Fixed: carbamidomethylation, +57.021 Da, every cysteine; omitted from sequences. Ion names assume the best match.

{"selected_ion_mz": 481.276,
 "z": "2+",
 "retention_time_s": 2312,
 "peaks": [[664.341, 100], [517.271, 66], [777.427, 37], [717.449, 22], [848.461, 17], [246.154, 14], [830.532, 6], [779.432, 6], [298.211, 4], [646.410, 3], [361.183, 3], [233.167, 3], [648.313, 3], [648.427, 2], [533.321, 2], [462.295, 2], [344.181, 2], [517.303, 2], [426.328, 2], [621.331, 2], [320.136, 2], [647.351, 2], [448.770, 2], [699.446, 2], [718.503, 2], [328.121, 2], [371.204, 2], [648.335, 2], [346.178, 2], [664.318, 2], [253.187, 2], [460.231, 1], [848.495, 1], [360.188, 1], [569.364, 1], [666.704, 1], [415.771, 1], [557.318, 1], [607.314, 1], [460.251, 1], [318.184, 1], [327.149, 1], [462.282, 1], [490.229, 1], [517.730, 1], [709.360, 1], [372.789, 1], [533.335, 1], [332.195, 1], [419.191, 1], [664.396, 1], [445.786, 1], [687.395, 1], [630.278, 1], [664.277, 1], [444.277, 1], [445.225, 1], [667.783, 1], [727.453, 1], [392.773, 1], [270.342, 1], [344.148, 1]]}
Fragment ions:
* 246.154 = y2
* 298.211 = b3
* 332.195 = internal AIF
* 361.183 = y3
* 419.191 = internal FGVD
* 460.251 = y4
* 517.271 = y5
* 664.341 = y6
* 777.427 = y7
* 848.461 = y8
Peptide: IAIFGVDAR (prob. 0.99)
Modified residues: none
Theoretical neutral mass: 960.5393 Da
Matched intensity: 69%
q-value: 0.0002
Protein: ABC transporter ATP-binding protein (CCNA_00881, A0A0H3C816)
Residues: 64-72
Protein's organism: Caulobacter vibrioides
Neutral mass: 960.537 Da
Cleavage: one end was not made by the enzyme
Stretches of unproven order: A8-R9

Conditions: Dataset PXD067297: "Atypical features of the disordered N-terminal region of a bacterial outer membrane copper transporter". The sample material stems from Caulobacter vibrioides NA1000. Sample conditions: strain: NA1000; medium: PYE. Enzyme: trypsin. Mass spectrometer: timsTOF Pro.